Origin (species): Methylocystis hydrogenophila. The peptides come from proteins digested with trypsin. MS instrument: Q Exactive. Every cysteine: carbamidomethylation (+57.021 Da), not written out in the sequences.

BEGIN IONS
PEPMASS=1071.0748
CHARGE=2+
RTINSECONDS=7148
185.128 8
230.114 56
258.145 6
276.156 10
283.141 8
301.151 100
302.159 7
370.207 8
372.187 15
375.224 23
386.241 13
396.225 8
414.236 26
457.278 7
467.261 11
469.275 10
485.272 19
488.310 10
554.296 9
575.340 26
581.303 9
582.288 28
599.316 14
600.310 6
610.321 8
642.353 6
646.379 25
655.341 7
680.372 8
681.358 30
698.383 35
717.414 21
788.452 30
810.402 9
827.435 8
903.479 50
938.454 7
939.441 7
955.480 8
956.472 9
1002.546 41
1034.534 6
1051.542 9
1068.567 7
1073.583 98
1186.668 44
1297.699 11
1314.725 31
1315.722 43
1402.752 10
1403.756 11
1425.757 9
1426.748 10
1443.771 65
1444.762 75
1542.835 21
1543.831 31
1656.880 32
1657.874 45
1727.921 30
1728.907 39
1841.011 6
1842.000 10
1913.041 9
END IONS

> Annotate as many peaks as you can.
y2 +EK (276.156) | y3 +V (375.224) | y4 +I (488.310) | y5 +S (575.340) | y6 +A (646.379) | y7 +A (717.414) | y8 +A (788.452) | y9 +D (903.479) | y10 +V (1002.546) | y11 +A (1073.583) | y12 +I (1186.668) | y13 +Q (1314.725) | y14 +E (1443.771) | y15 +V (1542.835) | y16 +N (1656.880) | y17 +A (1727.921) | y18 +L (1841.011) | b2 +TQ (230.114) | b3 +A (301.151) | b4 +L (414.236) | b5 +A (485.272) | b6 +N (599.316) | b7 +V (698.383) | b9 +EQ (955.480) | b10 +I (1068.567) | y2-H2O (258.145) | y13-NH3 (1297.699) | y14-H2O (1425.757) | y14-NH3 (1426.748) | b3-H2O (283.141) | b4-H2O (396.225) | b5-H2O (467.261) | b6-H2O (581.303) | b6-NH3 (582.288) | b7-H2O (680.372) | b7-NH3 (681.358) | b8-NH3 (810.402) | b9-NH3 (938.454) | b10-NH3 (1051.542) | a4 (386.241) | a5 (457.278) | int. AL (185.128) | int. ALAN (370.207) | y13 M+1 (1315.722) | y14 M+1 (1444.762) | y15 M+1 (1543.831) | y16 M+1 (1657.874) | y18 M+1 (1842.000)

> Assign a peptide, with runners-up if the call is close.
TQALANVEQIAVDAAASIVEK [high]

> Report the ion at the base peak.
m/z 301.151 is labelled b3, which refers to the first 3 residues (TQA), charge 1+.

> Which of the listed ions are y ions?
y2, y3, y4, y5, y6, y7, y8, y9, y10, y11, y12, y13, y14, y15, y16, y17 and y18.

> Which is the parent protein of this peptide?
ATP synthase subunit b (atpF, A0ABX6EFS8, Methylocystis rosea), residues 167 to 187.

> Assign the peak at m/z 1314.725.
At m/z 1314.725: y13, corresponding to the last 13 residues (QIAVDAAASIVEK), charge 1+.